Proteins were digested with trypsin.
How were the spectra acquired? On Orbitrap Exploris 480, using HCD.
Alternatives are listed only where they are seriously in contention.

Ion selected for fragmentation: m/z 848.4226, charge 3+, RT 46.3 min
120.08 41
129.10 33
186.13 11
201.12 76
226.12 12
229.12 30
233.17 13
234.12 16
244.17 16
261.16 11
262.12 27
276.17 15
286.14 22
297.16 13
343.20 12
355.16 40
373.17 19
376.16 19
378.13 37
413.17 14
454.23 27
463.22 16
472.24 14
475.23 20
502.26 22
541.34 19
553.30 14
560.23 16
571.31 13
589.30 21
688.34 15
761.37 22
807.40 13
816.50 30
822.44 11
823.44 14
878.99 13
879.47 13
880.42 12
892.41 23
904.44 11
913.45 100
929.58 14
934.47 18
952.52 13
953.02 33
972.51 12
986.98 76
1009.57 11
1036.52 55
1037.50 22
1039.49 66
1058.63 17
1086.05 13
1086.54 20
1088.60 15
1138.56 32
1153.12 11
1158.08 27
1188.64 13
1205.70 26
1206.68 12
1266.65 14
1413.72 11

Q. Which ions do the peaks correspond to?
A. 276.17 is y2, 502.26 is y4, 589.30 is y5, 761.37 is y7, 892.41 is y8, 1039.49 is y9, 1138.56 is y10, 1266.65 is y11, 1413.72 is y12, 807.40 is y14^2+, 913.45 is y16^2+, 986.98 is y17^2+, 1036.52 is y18^2+, 1086.05 is y19^2+, 1158.08 is y21^2+, 229.12 is b2, 286.14 is b3, 373.17 is b4, 472.24 is b5, 571.31 is b6, 904.44 is y16-H2O^2+, 355.16 is b4-H2O, 454.23 is b5-H2O, 553.30 is b6-H2O, 201.12 is a2, 343.20 is int GSVV, 413.17 is int PDAE, 560.23 is int PDAEF, 120.08 is imm. F, 1086.54 is y19^2+ isotope

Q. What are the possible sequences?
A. DIGSVVFPDAEFKVFMTASPETR
Match confidence: almost certain
Close rivals: none

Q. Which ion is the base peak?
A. The signal at m/z 913.45 is annotated y16^2+: the last 16 residues (PDAEFKVFMTASPETR), charge 2+.